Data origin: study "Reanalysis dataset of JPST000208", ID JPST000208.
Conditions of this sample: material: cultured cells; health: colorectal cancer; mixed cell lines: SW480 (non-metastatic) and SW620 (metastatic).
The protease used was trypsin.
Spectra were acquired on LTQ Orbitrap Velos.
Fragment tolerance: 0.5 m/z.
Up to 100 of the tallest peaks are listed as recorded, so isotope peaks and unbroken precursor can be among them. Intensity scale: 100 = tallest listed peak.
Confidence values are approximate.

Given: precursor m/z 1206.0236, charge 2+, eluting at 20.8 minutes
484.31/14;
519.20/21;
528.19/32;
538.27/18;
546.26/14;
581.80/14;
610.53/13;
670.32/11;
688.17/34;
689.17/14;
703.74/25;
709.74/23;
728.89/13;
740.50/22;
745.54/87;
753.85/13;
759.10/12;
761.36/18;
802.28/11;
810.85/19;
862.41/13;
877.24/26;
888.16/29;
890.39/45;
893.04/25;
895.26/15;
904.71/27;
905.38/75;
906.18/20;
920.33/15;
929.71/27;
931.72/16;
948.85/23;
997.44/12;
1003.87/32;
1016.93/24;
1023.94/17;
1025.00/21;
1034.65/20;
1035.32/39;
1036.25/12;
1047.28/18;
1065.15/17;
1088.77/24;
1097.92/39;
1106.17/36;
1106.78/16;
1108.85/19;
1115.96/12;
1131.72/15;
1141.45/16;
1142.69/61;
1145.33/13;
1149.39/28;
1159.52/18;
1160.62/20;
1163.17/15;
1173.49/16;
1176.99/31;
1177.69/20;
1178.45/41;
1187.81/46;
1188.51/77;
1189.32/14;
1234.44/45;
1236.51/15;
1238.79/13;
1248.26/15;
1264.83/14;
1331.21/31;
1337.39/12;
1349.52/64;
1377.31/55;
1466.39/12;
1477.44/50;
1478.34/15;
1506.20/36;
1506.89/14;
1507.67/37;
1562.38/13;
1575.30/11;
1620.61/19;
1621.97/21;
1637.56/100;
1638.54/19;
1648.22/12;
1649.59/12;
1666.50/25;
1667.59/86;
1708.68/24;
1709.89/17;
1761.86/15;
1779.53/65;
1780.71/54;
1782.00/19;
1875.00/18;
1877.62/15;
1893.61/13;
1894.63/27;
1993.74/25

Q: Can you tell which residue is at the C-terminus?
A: Lysine, symbol K.

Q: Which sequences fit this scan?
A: LSTSQDAAC[+57.0215]KDAEEC[+57.0215]PETAEAK
Confidence: 99%

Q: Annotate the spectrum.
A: 1637.56 y14, 745.54 y7, 905.38 y8, 1779.53 y16, 1349.52 y12, 1377.31 b13, 1780.71 y16+i, 1477.44 y13, 890.39 y16^2, 1234.44 y11, 1106.17 y20^2, 1149.39 y21^2 or a11, 1894.63 y17, 1993.74 b18, 1666.50 b15, 1708.68 y15, 519.20 y5, 906.18 y8+i, 1638.54 y14+i, 1620.61 y14-NH3, 1159.52 b11-H2O, 1877.62 y17-NH3, 1248.26 b12, 1163.17 y10, 1478.34 y13+i, 1145.33 y10-H2O, 1649.59 b15-NH3

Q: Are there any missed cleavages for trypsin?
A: 1, on the C-terminal side of K10.

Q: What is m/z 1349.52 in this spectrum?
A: m/z 1349.52, ion y12, the last 12 residues (DAEECPETAEAK), charge 1+.

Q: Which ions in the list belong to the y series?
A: y5, y7, y8, y10, y11, y12, y13, y14, y15, y16, y17 and y20.

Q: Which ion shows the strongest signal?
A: m/z 1637.56 is assigned as y14, that is, the last 14 residues (CKDAEECPETAEAK), charge 1+.